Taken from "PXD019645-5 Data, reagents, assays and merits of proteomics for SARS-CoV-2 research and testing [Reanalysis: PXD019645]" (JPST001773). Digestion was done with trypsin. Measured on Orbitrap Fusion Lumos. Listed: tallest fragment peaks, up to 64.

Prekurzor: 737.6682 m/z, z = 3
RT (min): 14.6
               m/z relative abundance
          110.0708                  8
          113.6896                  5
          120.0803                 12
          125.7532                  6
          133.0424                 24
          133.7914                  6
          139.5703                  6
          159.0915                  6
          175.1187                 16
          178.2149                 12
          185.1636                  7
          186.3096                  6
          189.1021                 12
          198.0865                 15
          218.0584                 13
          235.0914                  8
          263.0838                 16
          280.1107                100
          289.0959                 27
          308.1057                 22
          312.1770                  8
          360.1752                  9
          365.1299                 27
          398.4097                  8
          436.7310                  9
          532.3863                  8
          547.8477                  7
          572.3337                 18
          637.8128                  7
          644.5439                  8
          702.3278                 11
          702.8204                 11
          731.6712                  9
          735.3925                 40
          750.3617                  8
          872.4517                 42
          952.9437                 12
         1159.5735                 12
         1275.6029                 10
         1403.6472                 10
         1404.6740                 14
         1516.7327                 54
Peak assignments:
y1	175.1187
y2	312.1770
y4	572.3337
y5	735.3925
y6	872.4517
y6 2+	436.7310
y8	1159.5735
y9 2+	637.8128
y10	1403.6472
y10 2+	702.3278
y11	1516.7327
b2	308.1057
b3	365.1299
y11-NH3 2+	750.3617
a1	133.0424
a2	280.1107
internal-GC(+57.02)	218.0584
internal-GC(+57.02)A	289.0959
immonium H	110.0708
immonium F	120.0803
immonium W	159.0915
Hits:
1. C(+57.02)FGC(+57.02)AVIEDTWHYFLHR 0.99
Elemental formula: C101H139N27O26S2; Calculated monoisotopic mass: 2209.9826 Da; Explained intensity: 71%; Bonds covered: 11 of 16; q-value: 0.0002; Measured neutral mass: 2209.983 Da